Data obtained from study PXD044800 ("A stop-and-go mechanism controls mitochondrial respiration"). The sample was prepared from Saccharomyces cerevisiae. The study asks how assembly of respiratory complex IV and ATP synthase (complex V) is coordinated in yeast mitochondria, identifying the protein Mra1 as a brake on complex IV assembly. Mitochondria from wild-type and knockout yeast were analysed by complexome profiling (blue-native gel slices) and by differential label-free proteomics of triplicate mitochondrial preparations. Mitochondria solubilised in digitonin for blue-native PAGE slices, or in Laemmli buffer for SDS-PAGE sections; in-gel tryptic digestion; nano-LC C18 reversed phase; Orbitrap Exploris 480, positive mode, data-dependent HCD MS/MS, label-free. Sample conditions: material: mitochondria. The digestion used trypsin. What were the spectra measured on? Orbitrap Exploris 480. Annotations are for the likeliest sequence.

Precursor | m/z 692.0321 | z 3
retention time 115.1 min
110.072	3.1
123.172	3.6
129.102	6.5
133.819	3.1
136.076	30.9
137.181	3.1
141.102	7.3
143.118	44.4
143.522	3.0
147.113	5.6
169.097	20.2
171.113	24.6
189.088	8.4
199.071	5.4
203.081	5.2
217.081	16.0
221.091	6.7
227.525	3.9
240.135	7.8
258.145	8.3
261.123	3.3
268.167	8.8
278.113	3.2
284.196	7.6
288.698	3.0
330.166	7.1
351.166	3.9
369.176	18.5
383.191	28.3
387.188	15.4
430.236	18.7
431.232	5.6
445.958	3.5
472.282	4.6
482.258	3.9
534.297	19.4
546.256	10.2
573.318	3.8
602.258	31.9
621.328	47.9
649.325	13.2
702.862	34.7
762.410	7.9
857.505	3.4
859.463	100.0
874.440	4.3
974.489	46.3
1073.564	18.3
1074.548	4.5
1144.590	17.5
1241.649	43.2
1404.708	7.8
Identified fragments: 534.30 y4, 649.33 y5, 762.41 y6, 859.46 y7, 430.24 y7 2+, 974.49 y8, 1073.56 y9, 1144.59 y10, 1241.65 y11, 621.33 y11 2+, 1404.71 y12, 702.86 y12 2+, 171.11 b2, 258.15 b3, 387.19 b4, 240.14 b3-H2O, 369.18 b4-H2O, 482.26 b5-H2O, 143.12 a2, 141.10 internal PA-CO, 169.10 internal PA, 189.09 internal SE-CO, 199.07 internal SE-H2O, 217.08 internal SE, 261.12 internal YP, 268.17 internal PAV, 284.20 internal LGI, 330.17 internal ISE, 383.19 internal PAVD, 431.23 internal GIYP, 136.08 immonium Y
Sequence: GISELGIYPAVDPLDSK(+57.02)SR
How sure: likely